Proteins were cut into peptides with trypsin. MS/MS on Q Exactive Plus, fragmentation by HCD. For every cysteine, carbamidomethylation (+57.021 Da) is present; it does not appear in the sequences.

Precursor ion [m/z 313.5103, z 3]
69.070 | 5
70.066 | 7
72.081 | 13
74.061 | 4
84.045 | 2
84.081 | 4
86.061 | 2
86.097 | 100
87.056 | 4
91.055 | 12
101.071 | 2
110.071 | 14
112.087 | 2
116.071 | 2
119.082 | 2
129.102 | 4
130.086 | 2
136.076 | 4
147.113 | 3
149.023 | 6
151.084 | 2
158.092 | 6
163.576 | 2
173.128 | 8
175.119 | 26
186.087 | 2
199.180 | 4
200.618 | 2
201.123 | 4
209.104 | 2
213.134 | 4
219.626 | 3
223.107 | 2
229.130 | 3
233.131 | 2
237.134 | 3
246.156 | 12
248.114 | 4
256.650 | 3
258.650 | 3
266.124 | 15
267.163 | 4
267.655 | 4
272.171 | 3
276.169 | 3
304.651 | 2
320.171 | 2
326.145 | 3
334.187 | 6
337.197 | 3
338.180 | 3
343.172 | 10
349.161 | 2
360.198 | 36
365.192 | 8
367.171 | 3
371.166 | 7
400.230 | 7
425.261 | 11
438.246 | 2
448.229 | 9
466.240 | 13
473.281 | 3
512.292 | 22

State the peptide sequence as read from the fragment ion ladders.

The precursor at m/z 313.5103, charge 3+, has a neutral mass of 937.509 Da.

Take water plus a proton (19.018) as the start and read the y series from the C-terminus:
y1 175.119: +156.101 = R
y2 246.156: +71.037 = A
y3 360.198: +114.042 = N
y4 473.281: +113.083 = L/I
From the final y ion to the full peptide (MH+): 465.24 = a gap that this step does not resolve

In the b series, reading runs from the N-terminus and begins at a proton (1.007):
b? 266.124: +265.117 = a gap that could be H + Q
b? 365.192: +99.068 = V
b? 466.240: +101.048 = T

These singly charged ions give only part of the sequence: (265.117 Da)VTLNAR. Any L could be I.

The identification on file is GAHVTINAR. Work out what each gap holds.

265.117 Da is GAH, whose residues add up to 265.117.
Its calculated mass is 937.509 Da, and the precursor gives 937.509.

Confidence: almost certain, 99%
Peak annotations: 175.119 -> y1 | 246.156 -> y2 | 360.198 -> y3 | 473.281 -> y4 | 266.124 -> b3 | 365.192 -> b4 | 466.240 -> b5 | 158.092 -> y1-NH3 | 229.130 -> y2-NH3 | 343.172 -> y3-NH3 | 248.114 -> b3-H2O | 448.229 -> b5-H2O | 338.180 -> b7-H2O++ | 101.071 -> a2 | 337.197 -> a4 | 438.246 -> a5 | 173.128 -> int. VT-CO | 186.087 -> int. NA | 201.123 -> int. VT | 209.104 -> int. AH | 237.134 -> int. HV | 72.081 -> immonium V | 74.061 -> immonium T | 86.097 -> immonium L/I | 87.056 -> immonium N | 110.071 -> immonium H | 112.087 -> immonium R-NH3